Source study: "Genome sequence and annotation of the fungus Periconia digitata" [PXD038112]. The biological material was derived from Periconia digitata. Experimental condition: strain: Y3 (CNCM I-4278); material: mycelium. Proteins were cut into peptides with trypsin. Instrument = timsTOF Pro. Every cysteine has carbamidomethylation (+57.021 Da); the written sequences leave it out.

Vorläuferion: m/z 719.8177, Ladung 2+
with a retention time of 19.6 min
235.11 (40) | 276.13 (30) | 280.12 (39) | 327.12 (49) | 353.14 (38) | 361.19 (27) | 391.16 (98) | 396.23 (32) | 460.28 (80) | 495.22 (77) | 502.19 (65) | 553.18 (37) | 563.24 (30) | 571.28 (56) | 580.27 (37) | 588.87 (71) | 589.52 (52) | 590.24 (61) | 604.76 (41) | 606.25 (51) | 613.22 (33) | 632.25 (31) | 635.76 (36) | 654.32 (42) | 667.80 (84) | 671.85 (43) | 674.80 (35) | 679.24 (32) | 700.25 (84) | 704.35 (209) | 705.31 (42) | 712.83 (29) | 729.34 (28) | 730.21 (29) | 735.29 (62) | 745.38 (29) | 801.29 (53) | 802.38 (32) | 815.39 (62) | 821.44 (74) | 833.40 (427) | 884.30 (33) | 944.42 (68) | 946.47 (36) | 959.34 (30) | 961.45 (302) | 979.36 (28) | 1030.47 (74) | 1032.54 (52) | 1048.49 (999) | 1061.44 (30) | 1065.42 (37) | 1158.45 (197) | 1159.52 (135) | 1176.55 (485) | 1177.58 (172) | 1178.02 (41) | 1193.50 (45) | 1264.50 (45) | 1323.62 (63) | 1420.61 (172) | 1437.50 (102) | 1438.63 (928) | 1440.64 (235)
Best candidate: DFQSQEDETLAR
Conf.: firm, 99%
Modifications: none; Theoretical neutral mass: 1437.6372 Da; Precursor error: -11.4 ppm; Share of listed intensity explained: 62%; Bonds covered: 8 of 11; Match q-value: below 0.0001; From protein: Uncharacterized protein (PDIGIT_LOCUS8129, A0A9W4UIS1); Position in protein: 107-118; Organism: Periconia digitata; Measured neutral mass: 1437.621 Da
Ions assigned:
235.11 (40) = a2+ | 276.13 (30) = unknown | 280.12 (39) = unknown | 327.12 (49) = unknown | 353.14 (38) = unknown | 361.19 (27) = unknown | 391.16 (98) = b3+ | 396.23 (32) = unknown | 460.28 (80) = y4+ | 495.22 (77) = unknown | 502.19 (65) = unknown | 553.18 (37) = unknown | 563.24 (30) = unknown | 571.28 (56) = unknown | 580.27 (37) = y10-NH3++ | 588.87 (71) = unknown | 589.52 (52) = unknown | 590.24 (61) = unknown | 604.76 (41) = unknown | 606.25 (51) = b5+ | 613.22 (33) = unknown | 632.25 (31) = unknown | 635.76 (36) = unknown | 654.32 (42) = unknown | 667.80 (84) = unknown | 671.85 (43) = unknown | 674.80 (35) = unknown | 679.24 (32) = unknown | 700.25 (84) = unknown | 704.35 (209) = y6+ | 705.31 (42) = unknown | 712.83 (29) = unknown | 729.34 (28) = unknown | 730.21 (29) = unknown | 735.29 (62) = b6+ | 745.38 (29) = unknown | 801.29 (53) = unknown | 802.38 (32) = unknown | 815.39 (62) = y7-H2O+ | 821.44 (74) = unknown | 833.40 (427) = y7+ | 884.30 (33) = unknown | 944.42 (68) = y8-NH3+ | 946.47 (36) = unknown | 959.34 (30) = unknown | 961.45 (302) = y8+ | 979.36 (28) = b8+ | 1030.47 (74) = y9-H2O+ | 1032.54 (52) = unknown | 1048.49 (999) = y9+ | 1061.44 (30) = unknown | 1065.42 (37) = unknown | 1158.45 (197) = unknown | 1159.52 (135) = y10-NH3+ | 1176.55 (485) = y10+ | 1177.58 (172) = unknown | 1178.02 (41) = unknown | 1193.50 (45) = b10+ | 1264.50 (45) = unknown | 1323.62 (63) = y11+ | 1420.61 (172) = unknown | 1437.50 (102) = unknown | 1438.63 (928) = precursor+ | 1440.64 (235) = unknown